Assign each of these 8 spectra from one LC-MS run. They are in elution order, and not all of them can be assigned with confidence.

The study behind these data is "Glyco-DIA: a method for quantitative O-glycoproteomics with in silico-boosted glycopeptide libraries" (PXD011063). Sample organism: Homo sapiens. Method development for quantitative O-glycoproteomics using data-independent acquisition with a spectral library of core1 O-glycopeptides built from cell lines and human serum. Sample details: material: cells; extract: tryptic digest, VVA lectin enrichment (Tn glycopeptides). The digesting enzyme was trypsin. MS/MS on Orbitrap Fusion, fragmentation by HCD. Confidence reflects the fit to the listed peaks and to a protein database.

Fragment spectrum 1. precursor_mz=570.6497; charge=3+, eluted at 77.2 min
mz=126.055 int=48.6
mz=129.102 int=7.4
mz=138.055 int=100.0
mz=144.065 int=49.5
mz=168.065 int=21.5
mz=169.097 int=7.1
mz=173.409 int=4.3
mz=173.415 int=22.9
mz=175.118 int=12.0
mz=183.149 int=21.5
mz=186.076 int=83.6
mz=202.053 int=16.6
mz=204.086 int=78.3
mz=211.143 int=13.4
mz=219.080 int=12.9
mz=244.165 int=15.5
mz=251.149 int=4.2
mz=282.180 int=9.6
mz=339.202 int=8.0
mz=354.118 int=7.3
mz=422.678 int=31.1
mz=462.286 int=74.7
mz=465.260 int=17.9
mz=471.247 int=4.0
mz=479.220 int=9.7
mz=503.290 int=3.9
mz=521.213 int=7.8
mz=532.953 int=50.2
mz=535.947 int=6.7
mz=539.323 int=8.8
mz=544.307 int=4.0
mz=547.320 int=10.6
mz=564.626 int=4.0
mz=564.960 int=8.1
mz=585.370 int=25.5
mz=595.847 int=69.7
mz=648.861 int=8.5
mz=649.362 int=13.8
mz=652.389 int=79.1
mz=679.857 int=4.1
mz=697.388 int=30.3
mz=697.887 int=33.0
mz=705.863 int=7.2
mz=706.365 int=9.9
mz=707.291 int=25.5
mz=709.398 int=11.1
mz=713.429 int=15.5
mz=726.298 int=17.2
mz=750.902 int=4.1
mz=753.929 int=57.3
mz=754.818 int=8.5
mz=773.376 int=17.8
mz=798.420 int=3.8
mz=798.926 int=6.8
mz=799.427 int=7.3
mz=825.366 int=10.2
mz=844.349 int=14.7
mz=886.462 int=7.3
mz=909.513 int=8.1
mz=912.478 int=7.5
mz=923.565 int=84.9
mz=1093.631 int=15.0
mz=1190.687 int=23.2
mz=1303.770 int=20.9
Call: LPALTVHVTQPK with O-linked sugar of composition HexNAc2 (+406.159 Da) (unlocalised) (prob. 0.90)
Peaks accounted for: 138.055: HexNAc fragment | 186.076: HexNAc-H2O | 652.389: Y0^2 | 204.086: HexNAc | 595.847: y11^2 | 753.929: Y1^2 | 144.065: HexNAc fragment | 1190.687: y11 | 183.149: a2 | 168.065: HexNAc-2H2O | 1303.770: Y0 | 244.165: y2 | 1093.631: y10 | 211.143: b2 | 709.398: y6 | 547.320: y10^2 | 282.180: b3 | 909.513: y8 | 129.102: y1-H2O | 169.097: PA internal | 503.290: y9-NH3^2

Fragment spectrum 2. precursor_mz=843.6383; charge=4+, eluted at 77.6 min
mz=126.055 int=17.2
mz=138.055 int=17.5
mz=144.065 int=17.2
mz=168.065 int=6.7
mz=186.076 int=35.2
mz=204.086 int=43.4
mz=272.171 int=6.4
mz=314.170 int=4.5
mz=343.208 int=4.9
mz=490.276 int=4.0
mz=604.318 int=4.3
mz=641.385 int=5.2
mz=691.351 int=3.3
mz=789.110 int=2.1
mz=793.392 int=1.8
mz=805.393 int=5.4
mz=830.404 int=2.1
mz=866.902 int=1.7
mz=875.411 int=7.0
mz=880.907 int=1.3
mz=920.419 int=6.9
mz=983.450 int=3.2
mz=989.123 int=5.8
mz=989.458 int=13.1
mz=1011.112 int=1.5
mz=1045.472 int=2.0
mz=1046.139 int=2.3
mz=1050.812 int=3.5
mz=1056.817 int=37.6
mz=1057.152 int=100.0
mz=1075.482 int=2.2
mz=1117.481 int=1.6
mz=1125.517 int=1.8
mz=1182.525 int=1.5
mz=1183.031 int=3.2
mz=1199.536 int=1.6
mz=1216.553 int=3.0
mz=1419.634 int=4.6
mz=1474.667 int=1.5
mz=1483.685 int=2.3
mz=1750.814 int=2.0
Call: no reliable match

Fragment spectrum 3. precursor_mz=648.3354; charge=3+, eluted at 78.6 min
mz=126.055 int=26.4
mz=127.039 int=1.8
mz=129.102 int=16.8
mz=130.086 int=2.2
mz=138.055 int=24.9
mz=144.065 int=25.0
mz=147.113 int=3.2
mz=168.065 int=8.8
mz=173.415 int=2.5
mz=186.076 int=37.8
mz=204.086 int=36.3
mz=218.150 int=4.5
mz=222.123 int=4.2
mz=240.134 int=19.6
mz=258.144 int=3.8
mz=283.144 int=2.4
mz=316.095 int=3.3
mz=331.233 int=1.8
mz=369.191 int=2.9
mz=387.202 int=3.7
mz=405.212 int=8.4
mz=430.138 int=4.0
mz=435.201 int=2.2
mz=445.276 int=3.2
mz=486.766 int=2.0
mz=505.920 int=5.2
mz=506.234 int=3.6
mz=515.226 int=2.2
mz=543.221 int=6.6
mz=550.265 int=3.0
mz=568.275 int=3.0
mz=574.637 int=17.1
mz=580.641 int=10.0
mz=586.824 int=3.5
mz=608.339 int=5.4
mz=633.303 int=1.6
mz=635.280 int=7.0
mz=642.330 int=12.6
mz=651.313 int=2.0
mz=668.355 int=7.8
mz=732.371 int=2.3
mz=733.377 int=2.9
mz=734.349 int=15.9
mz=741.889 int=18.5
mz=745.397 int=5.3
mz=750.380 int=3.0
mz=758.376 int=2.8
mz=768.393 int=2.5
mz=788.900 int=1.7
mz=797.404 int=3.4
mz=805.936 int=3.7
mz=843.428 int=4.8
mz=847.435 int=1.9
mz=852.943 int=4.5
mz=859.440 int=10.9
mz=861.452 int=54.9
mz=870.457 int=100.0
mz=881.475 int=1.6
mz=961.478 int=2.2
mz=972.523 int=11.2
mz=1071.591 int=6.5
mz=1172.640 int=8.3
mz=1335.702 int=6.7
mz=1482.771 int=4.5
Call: EKFYT(O-HexNAc1)VINHYNLAK (prob. 0.90)
PTMs: O-linked sugar of composition HexNAc1 on T5; Theoretical neutral mass: 1941.9836 Da; Matched intensity: 68%
Peaks accounted for: 870.457: Y0^2 | 186.076: HexNAc-H2O | 204.086: HexNAc | 144.065: HexNAc fragment | 138.055: HexNAc fragment | 240.134: b2-H2O | 741.889: y12^2 | 129.102: y1-H2O | 972.523: y8 | 859.440: y7 | 580.641: Y0^3 | 168.065: HexNAc-2H2O | 405.212: b3 | 1172.640: y10 | 668.355: y11^2 | 1335.702: y11 | 1071.591: y9 | 608.339: y5 | 745.397: y6 | 218.150: y2 | 1482.771: y12 | 258.144: b2 | 387.202: b3-H2O | 805.936: y13^2 | 586.824: y10^2 | 797.404: b13^2 | 445.276: y4 | 147.113: y1 | 550.265: b4-H2O | 750.380: b6-H2O | 568.275: b4 | 733.377: y12-NH3^2 | 768.393: b6 | 130.086: y1-NH3 | 486.766: y8^2 | 651.313: b5-H2O | 331.233: y3 | 881.475: b7

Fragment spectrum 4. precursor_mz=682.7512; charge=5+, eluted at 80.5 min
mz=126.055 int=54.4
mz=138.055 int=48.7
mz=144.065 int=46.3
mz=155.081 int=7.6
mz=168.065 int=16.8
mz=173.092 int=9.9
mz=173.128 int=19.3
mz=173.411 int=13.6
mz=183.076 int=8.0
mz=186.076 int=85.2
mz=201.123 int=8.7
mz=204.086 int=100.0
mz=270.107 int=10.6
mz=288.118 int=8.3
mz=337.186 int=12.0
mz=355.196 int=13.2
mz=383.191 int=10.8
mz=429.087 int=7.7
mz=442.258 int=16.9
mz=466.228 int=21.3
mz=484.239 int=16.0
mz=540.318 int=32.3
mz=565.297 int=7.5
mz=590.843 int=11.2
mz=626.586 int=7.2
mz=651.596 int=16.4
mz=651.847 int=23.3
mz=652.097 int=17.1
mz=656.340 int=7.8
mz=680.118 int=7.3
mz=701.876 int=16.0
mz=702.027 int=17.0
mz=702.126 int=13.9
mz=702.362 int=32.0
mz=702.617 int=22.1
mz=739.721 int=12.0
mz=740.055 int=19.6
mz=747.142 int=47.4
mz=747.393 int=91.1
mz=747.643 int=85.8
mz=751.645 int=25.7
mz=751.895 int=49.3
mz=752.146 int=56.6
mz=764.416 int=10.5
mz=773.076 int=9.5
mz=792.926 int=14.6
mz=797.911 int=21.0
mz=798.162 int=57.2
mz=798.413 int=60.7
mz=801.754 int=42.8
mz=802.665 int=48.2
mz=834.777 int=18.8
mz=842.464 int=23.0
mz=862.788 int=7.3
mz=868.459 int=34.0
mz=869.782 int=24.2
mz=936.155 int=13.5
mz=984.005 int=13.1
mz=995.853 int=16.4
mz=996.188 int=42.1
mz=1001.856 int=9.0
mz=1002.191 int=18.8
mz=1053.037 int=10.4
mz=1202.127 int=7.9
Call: EASITVSVLHGTHSGPSYTPVPGSTRPIR, carrying O-linked sugar of composition HexNAc2 (+406.159 Da) at an undetermined site (prob. 0.90)
Peaks accounted for: 204.086: HexNAc | 186.076: HexNAc-H2O | 752.146: Y0^4 M+2 | 751.895: Y0^4 M+1 | 138.055: HexNAc fragment | 144.065: HexNAc fragment | 801.754: y23^3 | 868.459: y25^3 | 540.318: y10^2 | 702.362: y20^3 M+1 | 751.645: Y0^4 | 740.055: y21^3 M+1 | 834.777: y24^3 | 1002.191: Y0^3 M+1 | 702.027: y20^3 | 442.258: y8^2 | 168.065: HexNAc-2H2O | 484.239: b5-H2O | 792.926: y15^2 | 984.005: y19^2 | 739.721: y21^3 | 590.843: y11^2 | 383.191: b4-H2O | 270.107: b3-H2O | 764.416: y14^2 | 173.092: a2 | 1001.856: Y0^3 | 288.118: b3 | 183.076: b2-H2O | 1202.127: y23^2 | 656.340: y19^3

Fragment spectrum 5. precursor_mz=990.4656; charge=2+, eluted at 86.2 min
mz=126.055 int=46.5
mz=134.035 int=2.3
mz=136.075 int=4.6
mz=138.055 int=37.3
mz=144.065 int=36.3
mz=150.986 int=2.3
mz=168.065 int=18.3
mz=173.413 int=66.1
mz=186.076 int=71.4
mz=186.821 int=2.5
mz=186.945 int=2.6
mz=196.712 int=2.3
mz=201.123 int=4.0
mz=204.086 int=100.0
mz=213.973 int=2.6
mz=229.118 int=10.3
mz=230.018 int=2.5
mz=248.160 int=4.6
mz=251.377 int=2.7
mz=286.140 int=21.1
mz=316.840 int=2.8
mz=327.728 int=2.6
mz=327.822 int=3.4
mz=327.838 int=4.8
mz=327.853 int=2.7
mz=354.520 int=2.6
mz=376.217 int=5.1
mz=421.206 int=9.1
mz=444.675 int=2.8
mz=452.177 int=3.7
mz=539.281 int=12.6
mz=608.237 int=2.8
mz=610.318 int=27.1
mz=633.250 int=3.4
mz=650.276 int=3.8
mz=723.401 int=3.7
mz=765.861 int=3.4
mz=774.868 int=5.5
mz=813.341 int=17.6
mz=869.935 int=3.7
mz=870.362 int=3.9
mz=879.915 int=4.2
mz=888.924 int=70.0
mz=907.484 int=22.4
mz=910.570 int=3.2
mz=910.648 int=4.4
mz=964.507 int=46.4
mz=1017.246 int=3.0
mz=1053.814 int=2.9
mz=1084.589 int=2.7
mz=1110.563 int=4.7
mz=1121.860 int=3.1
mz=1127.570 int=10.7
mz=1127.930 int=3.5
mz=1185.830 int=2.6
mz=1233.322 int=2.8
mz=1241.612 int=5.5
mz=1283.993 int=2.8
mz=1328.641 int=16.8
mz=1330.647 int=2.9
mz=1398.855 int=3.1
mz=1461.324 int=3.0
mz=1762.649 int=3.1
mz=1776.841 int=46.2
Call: DLGYSNYGPSIAYQTK plus O-linked sugar of composition HexNAc1 (+203.079 Da), site not determined (prob. 0.90)
Peaks accounted for: 204.086: HexNAc | 186.076: HexNAc-H2O | 888.924: Y0^2 | 964.507: y9 | 1776.841: Y0 | 138.055: HexNAc fragment | 144.065: HexNAc fragment | 610.318: y5 | 907.484: y8 | 286.140: b3 | 168.065: HexNAc-2H2O | 813.341: b7 | 1328.641: y12 | 539.281: y4 | 1127.570: y10 | 229.118: b2 | 421.206: LGYS internal | 1241.612: y11 | 774.868: y14^2 | 376.217: y3 | 248.160: y2 | 136.075: Y immonium | 201.123: a2 | 870.362: b8 | 650.276: b6 | 723.401: y6 | 633.250: b6-NH3 | 765.861: y14-H2O^2

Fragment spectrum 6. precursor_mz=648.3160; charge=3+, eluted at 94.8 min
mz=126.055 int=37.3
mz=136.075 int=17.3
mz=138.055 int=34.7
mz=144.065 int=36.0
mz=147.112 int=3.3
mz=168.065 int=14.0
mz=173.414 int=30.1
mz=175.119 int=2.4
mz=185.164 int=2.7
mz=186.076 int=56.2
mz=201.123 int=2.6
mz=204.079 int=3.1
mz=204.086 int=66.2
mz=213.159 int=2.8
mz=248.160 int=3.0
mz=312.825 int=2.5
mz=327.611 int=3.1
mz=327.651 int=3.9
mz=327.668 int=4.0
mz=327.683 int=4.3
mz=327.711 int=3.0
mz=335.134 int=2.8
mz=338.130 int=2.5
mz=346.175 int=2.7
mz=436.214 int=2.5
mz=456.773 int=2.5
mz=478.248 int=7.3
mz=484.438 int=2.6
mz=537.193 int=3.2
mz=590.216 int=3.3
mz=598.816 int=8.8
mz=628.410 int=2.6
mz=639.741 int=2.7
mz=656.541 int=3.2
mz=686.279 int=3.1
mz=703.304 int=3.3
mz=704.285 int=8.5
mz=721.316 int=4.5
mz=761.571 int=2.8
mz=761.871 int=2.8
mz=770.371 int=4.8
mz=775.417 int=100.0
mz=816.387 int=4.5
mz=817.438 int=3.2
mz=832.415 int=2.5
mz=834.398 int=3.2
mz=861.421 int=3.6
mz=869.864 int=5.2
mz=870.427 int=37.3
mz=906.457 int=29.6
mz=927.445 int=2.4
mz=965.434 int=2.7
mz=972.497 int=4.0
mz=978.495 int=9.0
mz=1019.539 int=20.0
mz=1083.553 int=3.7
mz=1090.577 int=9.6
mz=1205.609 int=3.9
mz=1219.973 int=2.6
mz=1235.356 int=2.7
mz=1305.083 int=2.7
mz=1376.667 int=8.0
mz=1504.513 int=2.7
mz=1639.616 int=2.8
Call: ISYGNDALMPSLTETK, carrying O-linked sugar of composition HexNAc1 (+203.079 Da) at an undetermined site (prob. 0.90)
Peaks accounted for: 775.417: y7 | 204.086: HexNAc | 186.076: HexNAc-H2O | 870.427: Y0^2 | 144.065: HexNAc fragment | 138.055: HexNAc fragment | 906.457: y8 | 1019.539: y9 | 136.075: Y immonium | 168.065: HexNAc-2H2O | 1090.577: y10 | 704.285: b7-NH3 | 1376.667: y13 | 478.248: y4 | 770.371: y14^2 | 721.316: b7 | 816.387: b8-H2O | 1205.609: y11 | 147.112: y1 | 703.304: b7-H2O | 834.398: b8 | 248.160: y2 | 335.134: YGN internal | 965.434: b9 | 346.175: b3-H2O | 201.123: b2

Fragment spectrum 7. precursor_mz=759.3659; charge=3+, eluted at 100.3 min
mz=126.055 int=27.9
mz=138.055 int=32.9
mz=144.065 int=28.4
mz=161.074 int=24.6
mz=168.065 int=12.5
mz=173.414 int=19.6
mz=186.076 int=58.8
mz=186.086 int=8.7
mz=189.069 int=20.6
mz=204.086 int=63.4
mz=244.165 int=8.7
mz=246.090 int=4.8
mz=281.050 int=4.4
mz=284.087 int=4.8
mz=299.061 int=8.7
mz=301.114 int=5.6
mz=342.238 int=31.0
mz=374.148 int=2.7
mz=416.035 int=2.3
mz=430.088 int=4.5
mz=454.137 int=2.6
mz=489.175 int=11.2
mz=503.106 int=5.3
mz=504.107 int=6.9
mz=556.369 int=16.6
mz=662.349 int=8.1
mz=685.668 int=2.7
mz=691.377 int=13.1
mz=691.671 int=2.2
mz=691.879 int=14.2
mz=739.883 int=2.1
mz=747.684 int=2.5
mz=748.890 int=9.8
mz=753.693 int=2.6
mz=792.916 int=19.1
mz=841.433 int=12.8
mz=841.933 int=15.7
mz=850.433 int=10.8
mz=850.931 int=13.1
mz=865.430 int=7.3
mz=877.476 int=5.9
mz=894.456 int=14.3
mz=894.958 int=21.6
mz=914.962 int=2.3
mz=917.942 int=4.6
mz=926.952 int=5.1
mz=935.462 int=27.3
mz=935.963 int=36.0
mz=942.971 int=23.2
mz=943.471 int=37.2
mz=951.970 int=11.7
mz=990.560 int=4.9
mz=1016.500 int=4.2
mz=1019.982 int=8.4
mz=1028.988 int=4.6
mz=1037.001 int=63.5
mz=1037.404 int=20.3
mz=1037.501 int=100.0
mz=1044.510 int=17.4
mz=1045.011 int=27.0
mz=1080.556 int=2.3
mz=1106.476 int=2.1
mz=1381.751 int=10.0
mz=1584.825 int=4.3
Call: GMGQDPFFLSKPSSFPK with O-linked sugar of composition HexNAc2 (+406.159 Da); the site is not settled (prob. 0.90)
Peaks accounted for: 1037.501: Y1^2 M+1 | 1037.001: Y1^2 | 204.086: HexNAc | 186.076: HexNAc-H2O | 935.963: Y0^2 M+1 | 138.055: HexNAc fragment | 144.065: HexNAc fragment | 935.462: Y0^2 | 161.074: a2 | 189.069: b2 | 841.933: y15^2 M+1 | 691.879: y12^2 M+1 | 691.377: y12^2 | 841.433: y15^2 | 168.065: HexNAc-2H2O | 489.175: b5 | 1381.751: y12 | 748.890: y13^2 | 186.086: GQ internal | 244.165: y2 | 662.349: y6 | 877.476: y8 | 301.114: GQD internal | 990.560: y9 | 246.090: b3 | 374.148: b4 | 691.671: Y1^3 | 739.883: y13-H2O^2

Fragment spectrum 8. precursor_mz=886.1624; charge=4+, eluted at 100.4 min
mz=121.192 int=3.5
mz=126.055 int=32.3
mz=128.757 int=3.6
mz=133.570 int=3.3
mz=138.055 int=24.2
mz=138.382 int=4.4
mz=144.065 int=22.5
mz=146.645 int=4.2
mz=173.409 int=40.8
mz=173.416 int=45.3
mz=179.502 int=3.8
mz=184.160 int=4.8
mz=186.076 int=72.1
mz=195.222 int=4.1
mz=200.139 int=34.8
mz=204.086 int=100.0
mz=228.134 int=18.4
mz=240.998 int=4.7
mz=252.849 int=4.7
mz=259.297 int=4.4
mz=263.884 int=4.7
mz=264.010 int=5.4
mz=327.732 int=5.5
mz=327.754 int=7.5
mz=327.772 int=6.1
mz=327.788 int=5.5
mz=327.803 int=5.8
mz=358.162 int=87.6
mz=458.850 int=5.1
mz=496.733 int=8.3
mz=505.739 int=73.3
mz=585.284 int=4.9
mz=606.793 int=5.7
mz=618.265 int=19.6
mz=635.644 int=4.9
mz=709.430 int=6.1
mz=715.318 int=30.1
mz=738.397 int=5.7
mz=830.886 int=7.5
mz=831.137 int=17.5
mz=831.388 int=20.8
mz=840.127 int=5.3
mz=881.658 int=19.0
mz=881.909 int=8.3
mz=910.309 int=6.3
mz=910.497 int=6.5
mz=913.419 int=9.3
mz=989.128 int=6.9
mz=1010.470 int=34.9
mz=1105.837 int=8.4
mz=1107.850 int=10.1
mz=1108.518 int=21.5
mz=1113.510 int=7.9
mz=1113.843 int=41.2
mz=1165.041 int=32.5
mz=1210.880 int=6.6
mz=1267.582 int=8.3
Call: unknown